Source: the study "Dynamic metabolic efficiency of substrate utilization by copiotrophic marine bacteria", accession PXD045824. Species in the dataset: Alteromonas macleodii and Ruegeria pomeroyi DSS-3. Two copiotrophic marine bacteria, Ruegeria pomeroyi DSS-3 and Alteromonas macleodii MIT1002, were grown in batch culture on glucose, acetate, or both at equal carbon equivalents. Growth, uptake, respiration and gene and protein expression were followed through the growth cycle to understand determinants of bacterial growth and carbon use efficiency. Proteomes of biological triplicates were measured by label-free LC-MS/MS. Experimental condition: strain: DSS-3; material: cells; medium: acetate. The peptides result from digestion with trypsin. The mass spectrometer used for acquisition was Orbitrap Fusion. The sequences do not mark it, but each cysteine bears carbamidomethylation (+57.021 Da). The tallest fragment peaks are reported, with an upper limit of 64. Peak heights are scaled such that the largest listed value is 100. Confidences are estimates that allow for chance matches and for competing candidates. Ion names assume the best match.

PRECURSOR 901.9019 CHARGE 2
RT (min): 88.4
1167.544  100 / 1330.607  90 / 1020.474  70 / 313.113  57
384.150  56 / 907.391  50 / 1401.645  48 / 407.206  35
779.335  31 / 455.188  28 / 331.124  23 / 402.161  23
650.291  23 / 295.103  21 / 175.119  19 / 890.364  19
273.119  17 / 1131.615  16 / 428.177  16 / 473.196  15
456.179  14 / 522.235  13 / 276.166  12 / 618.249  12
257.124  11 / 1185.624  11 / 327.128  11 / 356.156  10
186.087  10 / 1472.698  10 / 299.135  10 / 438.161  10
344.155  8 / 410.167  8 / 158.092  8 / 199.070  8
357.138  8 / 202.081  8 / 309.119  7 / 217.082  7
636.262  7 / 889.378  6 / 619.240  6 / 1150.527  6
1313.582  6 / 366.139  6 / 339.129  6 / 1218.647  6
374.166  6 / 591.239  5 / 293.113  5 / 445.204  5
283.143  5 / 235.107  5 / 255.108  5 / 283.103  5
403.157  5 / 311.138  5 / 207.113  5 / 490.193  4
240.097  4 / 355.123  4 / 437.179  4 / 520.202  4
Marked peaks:
ion	m/z
y(1)	175.119
y(2)	276.166
y(3)	407.206
y(4)	522.235
y(5)	650.291
y(6)	779.335
y(7)	907.391
y(8)	1020.474
y(9)	1167.544
y(10)	1330.607
y(11)	1401.645
b(2)	217.082
b(3)	331.124
b(4)	402.161
b(5)	473.196
b(6)	636.262
y(1)-NH3	158.092
y(7)-H2O	889.378
y(7)-NH3	890.364
y(9)-NH3	1150.527
y(10)-NH3	1313.582
b(2)-H2O	199.070
b(3)-H2O	313.113
b(4)-H2O	384.150
b(5)-H2O	455.188
b(6)-H2O	618.249
b(6)-NH3	619.240
a(4)	374.166
a(5)	445.204
internal NA	186.087
internal SN	202.081
internal AY-CO	207.113
internal AY	235.107
internal SNA-H2O	255.108
internal NAA	257.124
internal SNA	273.119
internal YF-CO	283.143
internal YF	311.138
internal SNAA	344.155
Sequence: ESNAAYFLQEQDMTR - very high
PTMs: none
Chemical formula: C76H115N21O28S
Calculated mass: 1801.7941 Da
Mass error: -2.7 ppm
Intensity explained: 80%
Cleavages seen: 13 of 14
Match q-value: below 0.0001
From protein: ATP-dependent Clp protease, ATP-binding subunit ClpA (clpA, Q5LNN4)
Position in protein: 119-133
Taxon: Ruegeria pomeroyi
Order not fixed by the main ion series: E1-S2